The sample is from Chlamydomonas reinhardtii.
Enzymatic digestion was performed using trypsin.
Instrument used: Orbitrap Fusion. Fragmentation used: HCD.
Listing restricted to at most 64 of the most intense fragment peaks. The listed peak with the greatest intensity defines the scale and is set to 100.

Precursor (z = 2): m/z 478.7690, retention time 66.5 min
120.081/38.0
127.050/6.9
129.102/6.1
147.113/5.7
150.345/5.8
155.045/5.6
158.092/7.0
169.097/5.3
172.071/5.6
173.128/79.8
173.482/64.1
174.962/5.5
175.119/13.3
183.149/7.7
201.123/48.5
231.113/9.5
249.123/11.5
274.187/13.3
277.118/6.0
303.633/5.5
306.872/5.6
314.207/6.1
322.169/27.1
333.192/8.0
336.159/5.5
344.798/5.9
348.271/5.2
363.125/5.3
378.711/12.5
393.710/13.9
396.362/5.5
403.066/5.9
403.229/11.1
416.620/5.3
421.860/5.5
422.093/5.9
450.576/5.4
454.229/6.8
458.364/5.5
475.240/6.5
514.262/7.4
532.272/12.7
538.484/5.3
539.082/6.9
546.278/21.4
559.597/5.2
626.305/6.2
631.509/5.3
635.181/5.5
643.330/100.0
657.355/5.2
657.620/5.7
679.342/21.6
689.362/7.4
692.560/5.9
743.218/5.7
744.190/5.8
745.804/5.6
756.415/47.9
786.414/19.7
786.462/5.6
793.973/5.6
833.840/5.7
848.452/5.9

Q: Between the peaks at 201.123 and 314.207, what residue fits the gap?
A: The observed gap, 113.084, agrees with the residue mass of leucine or isoleucine (L/I), 113.084.

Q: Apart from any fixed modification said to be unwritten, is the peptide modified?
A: No, none to report.

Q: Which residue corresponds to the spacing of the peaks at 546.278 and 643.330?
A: Measured gap 97.052 versus residue mass 97.053: a match to proline (P).

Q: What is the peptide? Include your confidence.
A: TVLPANWR, 99%

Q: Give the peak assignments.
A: {"y1-NH3": 158.092, "internal PA": 169.097, "a2": 173.128, "y1": 175.119, "b2": 201.123, "b3": 314.207, "y5^2": 322.169, "y6^2": 378.711, "y3": 475.240, "y4": 546.278, "y5-NH3": 626.305, "y5": 643.330, "y6": 756.415}

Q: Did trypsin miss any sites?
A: No, none.

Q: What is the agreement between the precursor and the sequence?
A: Against the calculated m/z of 478.7693, the error is -0.5 ppm.

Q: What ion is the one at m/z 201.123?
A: m/z 201.123 is b2: the first 2 residues (TV), charge 1+.

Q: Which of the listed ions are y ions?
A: y1, y3, y4, y5 and y6.